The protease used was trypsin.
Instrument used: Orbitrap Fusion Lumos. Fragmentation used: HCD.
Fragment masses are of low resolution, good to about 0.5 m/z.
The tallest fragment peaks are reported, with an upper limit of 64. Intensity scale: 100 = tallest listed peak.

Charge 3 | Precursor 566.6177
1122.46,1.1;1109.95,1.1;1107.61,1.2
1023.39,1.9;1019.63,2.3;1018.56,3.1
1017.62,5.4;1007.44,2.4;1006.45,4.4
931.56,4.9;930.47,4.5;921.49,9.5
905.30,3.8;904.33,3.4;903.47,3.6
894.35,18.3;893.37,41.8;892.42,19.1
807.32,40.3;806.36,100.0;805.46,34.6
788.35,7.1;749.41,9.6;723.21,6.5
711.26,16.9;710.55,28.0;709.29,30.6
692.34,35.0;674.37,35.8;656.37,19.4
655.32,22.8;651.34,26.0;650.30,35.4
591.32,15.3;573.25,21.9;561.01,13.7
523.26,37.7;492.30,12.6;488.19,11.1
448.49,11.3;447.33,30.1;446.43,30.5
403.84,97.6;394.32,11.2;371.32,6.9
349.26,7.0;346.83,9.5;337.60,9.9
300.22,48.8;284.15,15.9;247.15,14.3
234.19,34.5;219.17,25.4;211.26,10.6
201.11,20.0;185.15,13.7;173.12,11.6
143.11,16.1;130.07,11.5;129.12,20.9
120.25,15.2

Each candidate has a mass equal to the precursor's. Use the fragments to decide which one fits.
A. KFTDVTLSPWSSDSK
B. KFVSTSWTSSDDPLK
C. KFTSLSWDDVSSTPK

Select A (KFTDVTLSPWSSDSK). Number of matched b and y ions: 17 for A, 3 for B and 2 for C.

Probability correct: 0.99
Fragment matches:
y7	806.36
y7²⁺	403.84
y8	893.37
y7 isotope	807.32
y5	523.26
b6-H2O	674.37
b6	692.34
b7	805.46
y2	234.19
y6	709.29
b5-H2O	573.25
y1-H2O	129.12
b8	892.42
y8 isotope	894.35
b5	591.32
b4	492.30
b7-H2O²⁺	394.32
b6²⁺	346.83
y9	1006.45
y9 isotope	1007.44
y10	1107.61